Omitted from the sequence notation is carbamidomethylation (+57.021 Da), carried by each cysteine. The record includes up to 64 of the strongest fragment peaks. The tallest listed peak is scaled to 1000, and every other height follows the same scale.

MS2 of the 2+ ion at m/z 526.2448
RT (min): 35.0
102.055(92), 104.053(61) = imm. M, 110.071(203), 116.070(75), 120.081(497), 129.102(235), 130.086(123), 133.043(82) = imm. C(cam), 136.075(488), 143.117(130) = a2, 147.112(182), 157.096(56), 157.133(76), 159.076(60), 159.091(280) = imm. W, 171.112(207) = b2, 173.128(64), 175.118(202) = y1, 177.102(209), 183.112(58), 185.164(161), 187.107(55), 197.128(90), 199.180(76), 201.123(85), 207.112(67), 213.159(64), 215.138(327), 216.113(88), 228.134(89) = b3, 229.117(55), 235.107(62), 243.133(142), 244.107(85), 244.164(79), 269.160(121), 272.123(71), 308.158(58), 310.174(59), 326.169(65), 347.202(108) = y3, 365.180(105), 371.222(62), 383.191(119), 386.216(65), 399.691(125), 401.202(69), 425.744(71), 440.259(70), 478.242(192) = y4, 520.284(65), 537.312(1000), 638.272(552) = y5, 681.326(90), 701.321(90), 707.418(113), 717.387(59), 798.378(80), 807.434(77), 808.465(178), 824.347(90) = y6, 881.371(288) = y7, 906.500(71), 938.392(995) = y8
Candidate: IGGWCMTAR
Confidence: 0.99
Modifications: only the fixed ones
Molecular formula: C44H70N14O12S2
Monoisotopic mass: 1050.4739 Da
Intensity explained: 33%
Source protein: Metalloendopeptidase (LOC116301183, A0A6P8IH27)
Residues: 532-540
Measured neutral mass: 1050.475 Da
Residues the ladder does not order: T7-A8

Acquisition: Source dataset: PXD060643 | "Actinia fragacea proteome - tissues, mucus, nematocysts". Origin (species): Actinia fragacea. Peptides were generated by digestion with trypsin. The peptide ions were fragmented by HCD; the mass spectrometer was Q Exactive HF.